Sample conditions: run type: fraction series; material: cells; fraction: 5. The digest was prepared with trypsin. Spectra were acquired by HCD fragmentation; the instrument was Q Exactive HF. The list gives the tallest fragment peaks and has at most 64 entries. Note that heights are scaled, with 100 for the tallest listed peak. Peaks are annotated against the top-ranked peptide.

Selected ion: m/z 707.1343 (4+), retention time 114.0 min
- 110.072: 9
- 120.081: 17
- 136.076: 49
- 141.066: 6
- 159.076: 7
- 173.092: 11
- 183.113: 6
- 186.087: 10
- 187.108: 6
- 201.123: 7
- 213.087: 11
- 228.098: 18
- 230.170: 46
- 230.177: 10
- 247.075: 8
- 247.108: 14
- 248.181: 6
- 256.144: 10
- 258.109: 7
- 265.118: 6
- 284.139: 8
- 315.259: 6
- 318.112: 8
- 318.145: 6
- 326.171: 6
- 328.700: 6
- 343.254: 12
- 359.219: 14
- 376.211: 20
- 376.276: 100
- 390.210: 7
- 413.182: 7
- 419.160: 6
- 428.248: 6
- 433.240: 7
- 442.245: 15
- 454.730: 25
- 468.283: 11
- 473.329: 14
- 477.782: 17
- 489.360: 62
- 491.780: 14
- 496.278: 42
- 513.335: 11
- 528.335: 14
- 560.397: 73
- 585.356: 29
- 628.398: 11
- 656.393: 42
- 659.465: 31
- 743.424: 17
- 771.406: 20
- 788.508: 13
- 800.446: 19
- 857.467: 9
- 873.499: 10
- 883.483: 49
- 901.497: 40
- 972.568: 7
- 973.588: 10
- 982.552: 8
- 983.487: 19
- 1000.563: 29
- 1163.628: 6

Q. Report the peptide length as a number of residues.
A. A total of 24 residues.

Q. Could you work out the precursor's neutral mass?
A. Applying (m/z − 1.00728) × 4 yields 2824.508 Da.

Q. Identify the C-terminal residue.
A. Lysine (K)

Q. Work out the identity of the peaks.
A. 376.28 y1 +K[TMT6plex], 489.36 y2 +I, 560.40 y3 +A, 659.47 y4 +V, 788.51 y5 +E, 973.59 y7 +GQ, 343.25 b1 +[TMT6plex]-I, 528.34 b3 +GQ, 585.36 b4 +G, 656.39 b5 +A, 743.42 b6 +S, 800.45 b7 +G, 901.50 b8 +T, 1000.56 b9 +V, 1163.63 b10 +Y, 883.48 b8-H2O, 982.55 b9-H2O, 315.26 a1, 628.40 a5, 873.50 a8, 972.57 a9, 141.07 int. AS-H2O, 159.08 int. AS, 173.09 int. TA, 183.11 int. TV-H2O, 186.09 int. GQ, 201.12 int. TV, 247.08 int. MD, 247.11 int. YT-H2O, 258.11 int. QE, 265.12 int. YT, 318.11 int. AMD, 419.16 int. TAMD, 136.08 immonium Y, 230.17 whole tag

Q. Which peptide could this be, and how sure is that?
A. [TMT6plex]-IGQGASGTVYTAMDVATGQEVAIK[TMT6plex]
Certainty: secure

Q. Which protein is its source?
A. Serine/threonine-protein kinase PAK 1 (PAK1, Q13153), residues 276 to 299.